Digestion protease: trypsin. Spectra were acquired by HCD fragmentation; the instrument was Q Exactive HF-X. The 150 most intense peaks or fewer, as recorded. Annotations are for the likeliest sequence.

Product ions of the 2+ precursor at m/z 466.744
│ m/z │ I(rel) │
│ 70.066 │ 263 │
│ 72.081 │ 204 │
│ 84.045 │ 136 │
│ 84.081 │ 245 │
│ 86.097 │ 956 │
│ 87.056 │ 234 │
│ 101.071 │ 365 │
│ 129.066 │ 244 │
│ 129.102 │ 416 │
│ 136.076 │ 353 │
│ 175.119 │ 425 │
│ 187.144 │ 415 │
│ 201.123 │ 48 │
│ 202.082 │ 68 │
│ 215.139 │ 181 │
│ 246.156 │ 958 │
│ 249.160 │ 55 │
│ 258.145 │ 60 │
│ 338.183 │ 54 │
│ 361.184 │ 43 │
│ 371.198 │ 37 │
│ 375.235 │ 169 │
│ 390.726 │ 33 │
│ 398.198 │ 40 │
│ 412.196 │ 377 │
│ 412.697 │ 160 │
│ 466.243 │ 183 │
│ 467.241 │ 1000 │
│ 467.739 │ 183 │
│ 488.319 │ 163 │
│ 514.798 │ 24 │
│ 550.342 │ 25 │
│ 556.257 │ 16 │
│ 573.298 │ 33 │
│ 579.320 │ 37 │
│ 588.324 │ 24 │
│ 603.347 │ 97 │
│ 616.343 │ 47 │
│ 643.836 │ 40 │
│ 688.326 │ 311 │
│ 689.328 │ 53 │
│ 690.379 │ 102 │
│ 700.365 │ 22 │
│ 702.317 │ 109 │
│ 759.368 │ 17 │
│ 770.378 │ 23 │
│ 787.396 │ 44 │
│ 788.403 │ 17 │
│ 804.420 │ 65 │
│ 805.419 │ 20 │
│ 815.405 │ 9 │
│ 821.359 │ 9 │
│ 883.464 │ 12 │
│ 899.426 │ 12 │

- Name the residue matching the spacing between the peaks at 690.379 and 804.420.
  The difference is 114.041, which corresponds to asparagine (N), residue mass 114.043.

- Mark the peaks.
  175.119 y1+ +R | 375.235 y3+ +SL | 488.319 y4+ +I | 603.347 y5+ +D | 690.379 y6+ +S | 804.420 y7+ +N | 129.066 b2+ +GA | 787.396 y7-NH3+ | 101.071 a2+ | 86.097 Imm-L/I | 87.056 Imm-N | 788.403 y7-NH3+ isotope | 805.419 y7+ isotope

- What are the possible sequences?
  #1 GANSDISLR 0.99

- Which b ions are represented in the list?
  b2.

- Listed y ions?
  y1, y3, y4, y5, y6 and y7.

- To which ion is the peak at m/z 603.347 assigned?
  The peak at m/z 603.347 comes from y5+, that is, the last 5 residues (DISLR), charge 1+.